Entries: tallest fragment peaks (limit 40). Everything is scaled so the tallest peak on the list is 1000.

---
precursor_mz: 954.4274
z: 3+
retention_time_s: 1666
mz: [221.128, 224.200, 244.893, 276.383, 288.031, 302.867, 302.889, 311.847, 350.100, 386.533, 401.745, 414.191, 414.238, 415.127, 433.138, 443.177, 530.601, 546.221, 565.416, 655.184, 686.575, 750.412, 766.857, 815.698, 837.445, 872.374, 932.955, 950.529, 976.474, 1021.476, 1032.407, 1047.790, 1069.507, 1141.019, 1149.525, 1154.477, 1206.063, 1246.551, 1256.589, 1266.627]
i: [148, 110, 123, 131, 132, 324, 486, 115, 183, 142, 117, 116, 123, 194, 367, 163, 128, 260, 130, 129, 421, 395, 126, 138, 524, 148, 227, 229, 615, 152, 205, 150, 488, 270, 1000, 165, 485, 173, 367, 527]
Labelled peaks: 750.41 is y6; 837.45 is y7; 950.53 is y8; 1266.63 is y12; 932.96 is y17 2+; 976.47 is y18 2+; 1069.51 is y19 2+; 1149.53 is y20 2+; 1206.06 is y21 2+; 1256.59 is y22 2+; 350.10 is b3; 1141.02 is y20-NH3 2+; 433.14 is b4-H2O; 546.22 is b5-H2O; 443.18 is internal PETD
Putative IDs: {"DSM(+15.99)TLC(+57.02)WSRPETDGGSDISGYIIER": "90%"}
Chemical formula: C119H185N33O45S2
Calculated mass: 2860.2644 Da
Bonds covered: 10 of 24
Protein: Titin (Ttn, A2ASS6)
Location: 27786-27810
Protein's organism: Mus musculus
Residues whose order the peaks leave open: D1-M3, R9-D13, G14-D17, G20-R25

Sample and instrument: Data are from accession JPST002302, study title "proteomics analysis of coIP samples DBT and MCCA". The analysed material came from Mus musculus. Experimental condition: treatment: anti-MCCA antibody pull-down. Enzyme used for proteolysis: trypsin. Data were collected with HCD fragmentation on Q Exactive.